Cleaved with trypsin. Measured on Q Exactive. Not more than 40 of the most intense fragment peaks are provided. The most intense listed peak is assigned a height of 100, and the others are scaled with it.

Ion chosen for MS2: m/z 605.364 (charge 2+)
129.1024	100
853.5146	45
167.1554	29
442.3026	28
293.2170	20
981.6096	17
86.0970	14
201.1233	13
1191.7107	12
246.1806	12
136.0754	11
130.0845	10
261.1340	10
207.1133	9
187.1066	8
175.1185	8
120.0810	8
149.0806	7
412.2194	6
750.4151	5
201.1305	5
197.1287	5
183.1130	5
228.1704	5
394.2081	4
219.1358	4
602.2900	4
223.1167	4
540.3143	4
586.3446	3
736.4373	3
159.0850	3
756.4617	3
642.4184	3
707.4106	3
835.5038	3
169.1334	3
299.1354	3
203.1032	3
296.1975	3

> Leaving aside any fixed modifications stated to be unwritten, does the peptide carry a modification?
No.

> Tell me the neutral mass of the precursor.
1208.713 Da = 2 × (m/z − 1.00728).

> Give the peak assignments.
{"y2": 246.1806, "y4": 442.3026, "y6": 642.4184, "y7": 756.4617, "y8": 853.5146, "y9": 981.6096, "y1-H2O": 129.1024, "y1-NH3": 130.0845, "y2-H2O": 228.1704, "y8-H2O": 835.5038, "b7-H2O": 750.4151, "a2": 201.1233, "int(PVV)": 296.1975, "int(PNS)": 299.1354, "int(PNSL)": 412.2194, "Imm-L/I": 86.0970}

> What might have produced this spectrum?
EVKPNSLPVVK [very high]

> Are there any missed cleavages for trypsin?
None were missed.

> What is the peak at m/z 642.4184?
The peak at m/z 642.4184 is y6: the last 6 residues (SLPVVK), charge 1+.